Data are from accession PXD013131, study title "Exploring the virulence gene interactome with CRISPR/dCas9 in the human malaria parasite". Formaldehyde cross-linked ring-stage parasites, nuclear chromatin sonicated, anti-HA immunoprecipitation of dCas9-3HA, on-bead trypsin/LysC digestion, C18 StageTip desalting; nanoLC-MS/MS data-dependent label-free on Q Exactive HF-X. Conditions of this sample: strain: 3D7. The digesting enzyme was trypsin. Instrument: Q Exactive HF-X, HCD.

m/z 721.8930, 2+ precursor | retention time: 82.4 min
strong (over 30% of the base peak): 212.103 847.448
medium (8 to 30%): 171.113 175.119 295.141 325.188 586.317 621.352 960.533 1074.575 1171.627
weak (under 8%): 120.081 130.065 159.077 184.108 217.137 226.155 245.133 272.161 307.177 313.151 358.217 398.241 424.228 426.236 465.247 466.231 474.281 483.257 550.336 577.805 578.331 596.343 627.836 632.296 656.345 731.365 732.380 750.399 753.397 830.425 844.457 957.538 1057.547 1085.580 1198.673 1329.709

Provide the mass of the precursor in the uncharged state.
The value is 1441.771 Da, the product of (m/z − 1.00728) and 2.

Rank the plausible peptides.
1. IGTPNLPEFWLR (confident)

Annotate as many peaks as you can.
120.081 is F immonium | 159.077 is GT internal | 171.113 is b2 | 175.119 is y1 | 184.108 is PN-CO internal | 212.103 is PN internal | 272.161 is b3 | 295.141 is TPN-H2O internal | 313.151 is TPN internal | 325.188 is PNL internal | 424.228 is y6(2+) | 426.236 is TPNL internal | 465.247 is b5-H2O | 466.231 is b5-NH3 | 474.281 is y3 | 483.257 is b5 | 577.805 is y9-NH3(2+) | 578.331 is b6-H2O | 586.317 is y9(2+) | 596.343 is b6 | 621.352 is y4 | 627.836 is y10-H2O(2+) | 656.345 is y11-H2O(2+) | 732.380 is y5-H2O | 750.399 is y5 | 830.425 is y6-NH3 | 847.448 is y6 | 960.533 is y7 | 1057.547 is y8-NH3 | 1074.575 is y8 | 1171.627 is y9

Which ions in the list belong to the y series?
y1, y3, y4, y5, y6, y7, y8 and y9.